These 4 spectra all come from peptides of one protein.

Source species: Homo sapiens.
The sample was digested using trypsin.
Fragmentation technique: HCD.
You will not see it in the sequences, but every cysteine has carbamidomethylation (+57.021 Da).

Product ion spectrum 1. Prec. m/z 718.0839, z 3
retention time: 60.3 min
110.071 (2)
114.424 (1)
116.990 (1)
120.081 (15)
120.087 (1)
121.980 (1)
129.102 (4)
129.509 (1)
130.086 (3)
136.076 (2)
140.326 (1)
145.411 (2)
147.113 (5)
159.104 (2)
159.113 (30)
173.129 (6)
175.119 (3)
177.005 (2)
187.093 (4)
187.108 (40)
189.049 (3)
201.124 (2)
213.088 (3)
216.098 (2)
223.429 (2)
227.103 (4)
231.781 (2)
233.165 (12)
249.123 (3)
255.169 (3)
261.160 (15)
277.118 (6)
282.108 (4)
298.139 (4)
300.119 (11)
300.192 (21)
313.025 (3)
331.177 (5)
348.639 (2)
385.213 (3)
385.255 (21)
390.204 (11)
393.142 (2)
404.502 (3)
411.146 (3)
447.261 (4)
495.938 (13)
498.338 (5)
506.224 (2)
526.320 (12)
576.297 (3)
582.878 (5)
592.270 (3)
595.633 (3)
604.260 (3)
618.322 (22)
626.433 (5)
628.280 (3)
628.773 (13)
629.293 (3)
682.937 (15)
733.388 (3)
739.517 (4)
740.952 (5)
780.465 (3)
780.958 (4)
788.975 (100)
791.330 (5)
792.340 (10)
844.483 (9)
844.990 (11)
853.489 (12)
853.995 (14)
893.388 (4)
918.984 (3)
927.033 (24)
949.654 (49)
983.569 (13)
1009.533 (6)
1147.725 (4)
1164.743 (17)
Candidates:
1. SVIFEPDSISQPIIKIPLR [99%]
Explained peaks: y14++ at 788.98 | y8 at 949.65 | b2 at 187.11 | a2 at 159.11 | y16++ at 927.03 | b3 at 300.19 | y3 at 385.26 | y10 at 1164.74 | y12++ at 682.94 | imm(F) at 120.08 | IF internal at 261.16 | y15++ M+1 at 854.00 | y17++ at 983.57 | IF-CO internal at 233.17 | y15++ at 853.49 | y15-NH3++ at 844.99 | PDS internal at 300.12 | IFE internal at 390.20 | y15-H2O++ at 844.48 | FE internal at 277.12 | SI-CO internal at 173.13 | y10++ at 582.88 | y5 at 626.43 | y4 at 498.34 | y6 at 739.52 | PDS-H2O internal at 282.11 | EP internal at 227.10 | b4 at 447.26 | y10-NH3 at 1147.73 | b5 at 576.30 | PD internal at 213.09 | y1 at 175.12 | y14-NH3++ at 780.47 | FE-CO internal at 249.12 | SI internal at 201.12 | SQ internal at 216.10

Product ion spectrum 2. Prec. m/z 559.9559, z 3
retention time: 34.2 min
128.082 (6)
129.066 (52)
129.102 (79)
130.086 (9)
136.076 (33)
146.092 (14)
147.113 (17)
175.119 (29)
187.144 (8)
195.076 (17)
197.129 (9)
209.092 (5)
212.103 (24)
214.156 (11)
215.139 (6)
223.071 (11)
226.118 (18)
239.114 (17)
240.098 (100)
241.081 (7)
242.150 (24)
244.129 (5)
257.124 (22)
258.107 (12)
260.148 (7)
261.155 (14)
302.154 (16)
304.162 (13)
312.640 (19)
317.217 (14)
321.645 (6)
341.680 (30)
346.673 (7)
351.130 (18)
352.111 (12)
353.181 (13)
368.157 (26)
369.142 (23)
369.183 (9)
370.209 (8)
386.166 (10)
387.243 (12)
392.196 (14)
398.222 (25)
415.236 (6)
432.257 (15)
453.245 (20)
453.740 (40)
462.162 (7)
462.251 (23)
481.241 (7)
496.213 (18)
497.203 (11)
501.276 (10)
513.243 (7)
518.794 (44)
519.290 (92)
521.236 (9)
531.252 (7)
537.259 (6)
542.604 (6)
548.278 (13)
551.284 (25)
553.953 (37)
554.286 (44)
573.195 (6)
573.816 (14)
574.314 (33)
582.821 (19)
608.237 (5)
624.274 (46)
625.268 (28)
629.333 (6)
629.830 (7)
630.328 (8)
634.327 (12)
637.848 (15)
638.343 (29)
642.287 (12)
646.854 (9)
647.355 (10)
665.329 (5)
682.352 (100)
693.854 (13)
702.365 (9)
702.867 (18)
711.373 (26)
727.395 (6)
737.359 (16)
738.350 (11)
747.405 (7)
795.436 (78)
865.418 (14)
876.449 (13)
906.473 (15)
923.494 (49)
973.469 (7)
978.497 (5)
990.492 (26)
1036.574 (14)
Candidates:
1. QQEQQLQLYSKER [99%]
Explained peaks: y5 at 682.35 | b2-NH3 at 240.10 | y4 at 519.29 | y6 at 795.44 | y7 at 923.49 | b5-H2O at 624.27 | y8++ at 518.79 | precursor-NH3+++ at 554.29 | y7-NH3++ at 453.74 | precursor-H2O+++ at 553.95 | y9-NH3++ at 574.31 | imm(Y) at 136.08 | y5++ at 341.68 | y1 at 175.12 | y10-NH3++ at 638.34 | y11++ at 711.37 | b3-H2O at 368.16 | y6++ at 398.22 | QL internal at 242.15 | b3-NH3 at 369.14 | y7++ at 462.25 | b2 at 257.12 | y7-H2O++ at 453.25 | y9++ at 582.82 | b4-H2O at 496.21 | b2-H2O at 239.11 | b6-H2O at 737.36 | y10-H2O++ at 637.85 | y7-NH3 at 906.47 | y3 at 432.26 | b7-H2O at 865.42 | y8 at 1036.57 | y9-H2O++ at 573.82 | y2 at 304.16 | QE internal at 258.11 | b5 at 642.29 | b4-NH3 at 497.20 | QL-CO internal at 214.16 | y10++ M+1 at 647.36 | b3 at 386.17 | y4-H2O at 501.28 | y11-H2O++ at 702.37 | y10++ at 646.85 | QQL internal at 370.21 | y4++ at 260.15 | b8-H2O at 978.50 | y5-NH3 at 665.33

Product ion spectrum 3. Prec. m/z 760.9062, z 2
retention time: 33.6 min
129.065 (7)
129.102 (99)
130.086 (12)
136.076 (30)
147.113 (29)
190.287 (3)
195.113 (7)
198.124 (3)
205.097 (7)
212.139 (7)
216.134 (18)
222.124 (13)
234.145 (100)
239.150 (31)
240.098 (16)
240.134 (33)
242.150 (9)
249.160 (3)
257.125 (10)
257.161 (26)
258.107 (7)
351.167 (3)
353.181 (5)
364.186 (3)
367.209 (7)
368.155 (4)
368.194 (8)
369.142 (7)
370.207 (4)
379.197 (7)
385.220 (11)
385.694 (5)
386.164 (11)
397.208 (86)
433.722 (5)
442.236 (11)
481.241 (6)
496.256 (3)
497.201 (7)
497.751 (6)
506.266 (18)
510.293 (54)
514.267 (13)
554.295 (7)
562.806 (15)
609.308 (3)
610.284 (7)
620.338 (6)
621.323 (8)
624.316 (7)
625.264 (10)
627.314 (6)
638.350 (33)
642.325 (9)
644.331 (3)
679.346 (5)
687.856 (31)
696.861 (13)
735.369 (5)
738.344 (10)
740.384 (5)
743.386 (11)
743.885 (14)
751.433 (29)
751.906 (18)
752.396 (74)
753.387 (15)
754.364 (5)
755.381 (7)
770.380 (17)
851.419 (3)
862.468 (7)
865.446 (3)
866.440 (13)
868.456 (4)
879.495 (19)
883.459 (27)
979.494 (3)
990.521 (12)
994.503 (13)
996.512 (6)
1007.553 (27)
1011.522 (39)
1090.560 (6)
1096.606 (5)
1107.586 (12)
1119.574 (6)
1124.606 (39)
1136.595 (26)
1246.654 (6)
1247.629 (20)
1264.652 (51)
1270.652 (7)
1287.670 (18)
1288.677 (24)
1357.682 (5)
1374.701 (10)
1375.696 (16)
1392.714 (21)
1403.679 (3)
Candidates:
1. KQQEQQLQLYSK [99%]
Explained peaks: y2 at 234.15 | y1-H2O at 129.10 | y3 at 397.21 | precursor-NH3++ at 752.40 | y4 at 510.29 | y10 at 1264.65 | b9 at 1124.61 | b8 at 1011.52 | b2-NH3 at 240.13 | y5 at 638.35 | b2-H2O at 239.15 | b11++ at 687.86 | imm(Y) at 136.08 | y1 at 147.11 | y6 at 751.43 | b7 at 883.46 | y8 at 1007.55 | y9 at 1136.60 | b2 at 257.16 | b10 M+1 at 1288.68 | y11 at 1392.71 | y10-NH3 at 1247.63 | y7 at 879.50 | precursor-H2O++ at 751.91 | b8++ at 506.27 | y2-H2O at 216.13 | b10 at 1287.67 | b6 at 770.38 | QE-H2O internal at 240.10 | y11-NH3 at 1375.70 | b9++ at 562.81 | b8-NH3 at 994.50 | y11++ at 696.86 | b4 at 514.27 | b7-NH3 at 866.44 | y8-NH3 at 990.52 | b9-NH3 at 1107.59 | y1-NH3 at 130.09 | b3 at 385.22 | b7++ at 442.24 | b11 at 1374.70 | QQ internal at 257.13 | b5 at 642.33 | QL internal at 242.15 | y5-NH3 at 621.32 | b3-NH3 at 368.19 | b9-NH3++ at 554.30 | y7-NH3 at 862.47 | b5-H2O at 624.32 | b10-NH3 at 1270.65 | QE internal at 258.11 | b3-H2O at 367.21 | y3-H2O at 379.20 | y5-H2O at 620.34 | y10-H2O at 1246.65 | y9-NH3 at 1119.57 | b8-NH3++ at 497.75 | b7-NH3++ at 433.72 | b11-NH3++ at 679.35 | b6++ at 385.69 | b11-NH3 at 1357.68 | a9 at 1096.61 | QQL internal at 370.21 | LYS internal at 364.19 | b7-H2O at 865.45 | b4-H2O at 496.26

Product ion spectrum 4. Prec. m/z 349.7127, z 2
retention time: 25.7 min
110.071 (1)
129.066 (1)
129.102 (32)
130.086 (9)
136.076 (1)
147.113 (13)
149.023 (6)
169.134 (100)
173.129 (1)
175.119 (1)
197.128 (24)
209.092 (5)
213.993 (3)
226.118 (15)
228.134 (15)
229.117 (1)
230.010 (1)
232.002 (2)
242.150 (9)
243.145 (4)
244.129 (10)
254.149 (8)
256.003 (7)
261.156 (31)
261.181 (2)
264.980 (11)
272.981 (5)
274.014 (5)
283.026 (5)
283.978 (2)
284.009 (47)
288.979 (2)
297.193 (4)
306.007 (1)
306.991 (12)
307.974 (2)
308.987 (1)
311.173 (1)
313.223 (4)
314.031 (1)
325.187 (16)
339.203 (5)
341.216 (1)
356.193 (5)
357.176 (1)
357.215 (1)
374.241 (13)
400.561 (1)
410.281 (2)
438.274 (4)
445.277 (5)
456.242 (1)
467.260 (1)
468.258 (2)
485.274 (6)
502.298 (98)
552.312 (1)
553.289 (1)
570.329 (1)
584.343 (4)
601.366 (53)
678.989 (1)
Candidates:
1. PVGALNK [99%]
Explained peaks: a2 at 169.13 | y5 at 502.30 | y6 at 601.37 | y1-H2O at 129.10 | y2 at 261.16 | b2 at 197.13 | b4 at 325.19 | LN internal at 228.13 | y3 at 374.24 | y1 at 147.11 | y2-NH3 at 244.13 | y1-NH3 at 130.09 | GAL internal at 242.15 | b3 at 254.15 | y5-NH3 at 485.27 | GALN internal at 356.19 | y4 at 445.28 | y6-NH3 at 584.34 | y2-H2O at 243.15 | a4 at 297.19 | b5 at 438.27 | y3-NH3 at 357.22 | VGAL internal at 341.22 | b6 at 552.31 | GA internal at 129.07

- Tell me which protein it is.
  Protein FAN (NSMAF, Q92636).

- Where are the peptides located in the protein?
  KQQEQQLQLYSK (7-18), QQEQQLQLYSKER (8-20), SVIFEPDSISQPIIKIPLR (62-80), PVGALNK (362-368).

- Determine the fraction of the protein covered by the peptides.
  Covered: 40 of 917 residues = 4%.